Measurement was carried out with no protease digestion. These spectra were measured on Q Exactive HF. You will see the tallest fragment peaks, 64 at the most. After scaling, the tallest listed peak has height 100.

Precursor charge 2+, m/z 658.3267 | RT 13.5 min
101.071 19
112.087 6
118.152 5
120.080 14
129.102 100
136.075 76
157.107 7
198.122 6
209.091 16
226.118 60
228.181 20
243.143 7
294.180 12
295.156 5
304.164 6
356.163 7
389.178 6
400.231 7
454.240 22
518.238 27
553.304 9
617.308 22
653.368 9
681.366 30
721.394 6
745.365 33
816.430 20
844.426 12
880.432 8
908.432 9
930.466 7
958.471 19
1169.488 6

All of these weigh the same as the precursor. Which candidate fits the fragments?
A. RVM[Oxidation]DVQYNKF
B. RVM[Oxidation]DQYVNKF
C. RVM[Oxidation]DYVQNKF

The peptide is RVM[Oxidation]DVQYNKF (A).

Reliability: 0.99
Labelled peaks: 136.075 [Y immonium] | 745.365 [b6] | 681.366 [b6-CH4SO] | 518.238 [b4] | 617.308 [b5] | 454.240 [b4-CH4SO] | 228.181 [a2] | 101.071 [Q immonium] | 958.471 [b8-CH4SO] | 120.080 [F immonium] | 294.180 [y2] | 844.426 [b7-CH4SO] | 908.432 [b7] | 880.432 [a7] | 112.087 [R-NH3 immonium]